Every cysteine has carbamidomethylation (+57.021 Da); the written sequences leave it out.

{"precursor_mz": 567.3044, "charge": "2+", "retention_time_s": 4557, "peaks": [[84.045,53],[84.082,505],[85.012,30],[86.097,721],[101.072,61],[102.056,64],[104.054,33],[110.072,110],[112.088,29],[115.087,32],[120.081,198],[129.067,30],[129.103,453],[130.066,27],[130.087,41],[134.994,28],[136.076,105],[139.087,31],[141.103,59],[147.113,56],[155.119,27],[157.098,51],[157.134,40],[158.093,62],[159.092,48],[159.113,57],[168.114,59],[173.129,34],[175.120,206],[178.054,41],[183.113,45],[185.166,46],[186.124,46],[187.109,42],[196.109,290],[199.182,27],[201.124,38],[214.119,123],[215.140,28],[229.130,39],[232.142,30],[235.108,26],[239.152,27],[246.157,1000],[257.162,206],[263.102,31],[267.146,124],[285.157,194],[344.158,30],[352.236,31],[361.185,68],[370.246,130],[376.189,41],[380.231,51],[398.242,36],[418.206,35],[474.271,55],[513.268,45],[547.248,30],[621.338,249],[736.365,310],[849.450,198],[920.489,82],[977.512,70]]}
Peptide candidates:
- [+27.9949]-KGALDFLDAR (more likely than not, 80%)
- K[+27.9949]GALDFLDAR (less likely, 5%)
Localization is not certain.
Protein: Putative PQQ biosynthesis protein C (pqqC, Q1PYI1)
Organism: Kuenenia stuttgartiensis
Observed mass: 1132.594 Da
Fragment assignments under the best match:
| m/z | ion |
|---|---|
| 84.082 | immonium K-NH3 |
| 86.097 | immonium L/I |
| 101.072 | internal GA-CO |
| 112.088 | immonium R-NH3 |
| 120.081 | immonium F |
| 129.067 | internal GA |
| 129.103 | a1 |
| 157.098 | b1 |
| 158.093 | y1-NH3 |
| 175.120 | y1 |
| 186.124 | a2 |
| 196.109 | b2-H2O |
| 214.119 | b2 |
| 229.130 | y2-NH3 |
| 235.108 | internal DF-CO |
| 246.157 | y2 |
| 257.162 | a3 |
| 263.102 | internal DF |
| 267.146 | b3-H2O |
| 285.157 | b3 |
| 344.158 | y3-NH3 |
| 361.185 | y3 |
| 370.246 | a4 |
| 376.189 | internal LDF |
| 380.231 | b4-H2O |
| 398.242 | b4 |
| 474.271 | y4 |
| 513.268 | b5 |
| 621.338 | y5 |
| 736.365 | y6 |
| 849.450 | y7 |
| 920.489 | y8 |
| 977.512 | y9 |

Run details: Species in the dataset: Candidatus Kuenenia stuttgartensis and Candidatus Brocadia sapporoensis. Enzyme: trypsin. Fragment spectra were generated by HCD and measured on Q Exactive.